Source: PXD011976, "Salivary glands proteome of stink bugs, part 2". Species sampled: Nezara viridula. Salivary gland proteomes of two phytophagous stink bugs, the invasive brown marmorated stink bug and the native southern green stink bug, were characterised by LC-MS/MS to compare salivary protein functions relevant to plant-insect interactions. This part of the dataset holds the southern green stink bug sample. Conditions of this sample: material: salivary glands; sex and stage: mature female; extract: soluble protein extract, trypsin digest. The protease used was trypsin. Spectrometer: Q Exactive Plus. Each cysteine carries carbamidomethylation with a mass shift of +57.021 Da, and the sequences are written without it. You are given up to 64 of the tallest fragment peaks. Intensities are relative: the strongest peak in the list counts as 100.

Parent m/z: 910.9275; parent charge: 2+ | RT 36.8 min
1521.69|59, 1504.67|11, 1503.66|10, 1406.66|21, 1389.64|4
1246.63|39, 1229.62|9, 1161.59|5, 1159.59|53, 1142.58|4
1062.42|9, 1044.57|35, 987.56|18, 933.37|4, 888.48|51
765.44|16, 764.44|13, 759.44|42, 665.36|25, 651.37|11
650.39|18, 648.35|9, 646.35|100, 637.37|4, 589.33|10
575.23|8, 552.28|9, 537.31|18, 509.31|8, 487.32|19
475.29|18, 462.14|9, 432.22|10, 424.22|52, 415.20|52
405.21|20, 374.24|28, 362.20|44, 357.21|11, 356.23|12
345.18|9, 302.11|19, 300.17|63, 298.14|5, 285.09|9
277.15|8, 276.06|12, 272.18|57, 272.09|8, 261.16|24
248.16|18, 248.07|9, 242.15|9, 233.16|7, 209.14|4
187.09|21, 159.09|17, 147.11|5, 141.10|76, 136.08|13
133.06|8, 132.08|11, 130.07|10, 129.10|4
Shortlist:
  LWDCSN(deam)GVEIGNINTK, probability 99%
Modified residues: deamidation on N6
Formula: C77H121N21O28S
Monoisotopic mass: 1819.8411 Da
Explained intensity: 62%
Source protein: Eukaryotic translation initiation factor 3 subunit I (NEZAVI_LOCUS1884, A0A9P0E2W8)
Peak labels:
147.11 → y1
248.16 → y2
362.20 → y3
475.29 → y4
589.33 → y5
646.35 → y6
759.44 → y7
888.48 → y8
987.56 → y9
1044.57 → y10
1159.59 → y11
1246.63 → y12
1406.66 → y13
1521.69 → y14
300.17 → b2
415.20 → b3
575.23 → b4
933.37 → b8
1062.42 → b9
129.10 → y1-H2O
345.18 → y3-NH3
1142.58 → y11-NH3
1229.62 → y12-NH3
1389.64 → y13-NH3
1503.66 → y14-H2O
1504.67 → y14-NH3
272.18 → a2
248.07 → internal CS
276.06 → internal DC
302.11 → internal WD
462.14 → internal WDC
159.09 → W immonium